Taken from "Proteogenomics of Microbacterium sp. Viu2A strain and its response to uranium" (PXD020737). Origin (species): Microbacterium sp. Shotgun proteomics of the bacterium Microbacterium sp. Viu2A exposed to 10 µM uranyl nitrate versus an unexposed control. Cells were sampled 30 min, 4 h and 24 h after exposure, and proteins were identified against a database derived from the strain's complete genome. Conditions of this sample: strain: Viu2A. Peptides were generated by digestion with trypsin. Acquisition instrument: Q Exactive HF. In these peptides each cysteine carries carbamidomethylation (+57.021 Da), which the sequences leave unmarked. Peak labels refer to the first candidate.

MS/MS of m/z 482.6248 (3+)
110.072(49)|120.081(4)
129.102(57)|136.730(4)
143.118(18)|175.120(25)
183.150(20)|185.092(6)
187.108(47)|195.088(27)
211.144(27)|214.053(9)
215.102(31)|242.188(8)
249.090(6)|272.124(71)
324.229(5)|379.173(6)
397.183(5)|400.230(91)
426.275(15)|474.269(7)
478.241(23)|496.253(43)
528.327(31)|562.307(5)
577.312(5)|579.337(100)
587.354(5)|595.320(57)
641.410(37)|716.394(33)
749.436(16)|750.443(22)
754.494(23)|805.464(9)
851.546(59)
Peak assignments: 175.120 -> y1 | 400.230 -> y4 | 528.327 -> y5 | 641.410 -> y6 | 754.494 -> y7 | 851.546 -> y8 | 426.275 -> y8²⁺ | 195.088 -> b2 | 397.183 -> b4 | 496.253 -> b5 | 595.320 -> b6 | 805.464 -> b8 | 379.173 -> b4-H2O | 478.241 -> b5-H2O | 577.312 -> b6-H2O | 183.150 -> internal-PL-CO | 211.144 -> internal-PL | 242.188 -> internal-IK | 324.229 -> internal-PLI | 110.072 -> immonium H
Top candidate: HGTTVVPLIKPGAR (99%)
Mass error: +0.8 ppm
Backbone bonds with an ion: 9 of 13
From protein: Dehydrogenase (NMQ05_15675, A0ACD4B4B5)
Protein positions: 41-54
Precursor neutral mass: 1444.853 Da